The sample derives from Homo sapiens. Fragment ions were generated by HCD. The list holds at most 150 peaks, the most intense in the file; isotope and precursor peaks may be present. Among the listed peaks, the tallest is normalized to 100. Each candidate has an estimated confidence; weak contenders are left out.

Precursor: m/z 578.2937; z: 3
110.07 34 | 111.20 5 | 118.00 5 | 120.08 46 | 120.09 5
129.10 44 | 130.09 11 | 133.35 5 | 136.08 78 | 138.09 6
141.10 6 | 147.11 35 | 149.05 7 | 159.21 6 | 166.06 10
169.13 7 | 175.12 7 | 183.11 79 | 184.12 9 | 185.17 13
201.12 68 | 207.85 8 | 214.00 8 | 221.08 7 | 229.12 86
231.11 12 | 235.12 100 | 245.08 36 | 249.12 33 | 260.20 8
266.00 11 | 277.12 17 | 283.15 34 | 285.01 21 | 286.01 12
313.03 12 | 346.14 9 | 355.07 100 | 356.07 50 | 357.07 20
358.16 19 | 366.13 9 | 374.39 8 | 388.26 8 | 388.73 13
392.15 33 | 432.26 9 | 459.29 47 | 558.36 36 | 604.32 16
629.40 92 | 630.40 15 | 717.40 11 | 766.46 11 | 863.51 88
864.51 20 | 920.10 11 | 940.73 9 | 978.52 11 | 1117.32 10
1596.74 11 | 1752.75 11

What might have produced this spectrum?
LDEFYSDPHAVAGALK - very strong, 99%

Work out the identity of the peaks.
147.11 [y1+ +K], 260.20 [y2+ +L], 388.26 [y4+ +GA], 459.29 [y5+ +A], 558.36 [y6+ +V], 629.40 [y7+ +A], 766.46 [y8+ +H], 863.51 [y9+ +P], 432.26 [y9++], 229.12 [b2+ +LD], 358.16 [b3+ +E], 129.10 [y1-H2O+], 130.09 [y1-NH3+], 201.12 [a2+], 235.12 [int. PH], 245.08 [int. DE], 249.12 [int. EF-CO], 277.12 [int. EF], 366.13 [int. YSD], 392.15 [int. DEF], 110.07 [H immonium], 120.08 [F immonium], 136.08 [Y immonium], 630.40 [y7+ M+1], 864.51 [y9+ M+1]

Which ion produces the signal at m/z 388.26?
m/z 388.26 is assigned as y4+, that is, the last 4 residues (GALK), charge 1+.

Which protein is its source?
Rho GTPase-activating protein 17 (ARHGAP17, Q68EM7), residues 310 to 325.

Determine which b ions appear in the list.
b2 and b3.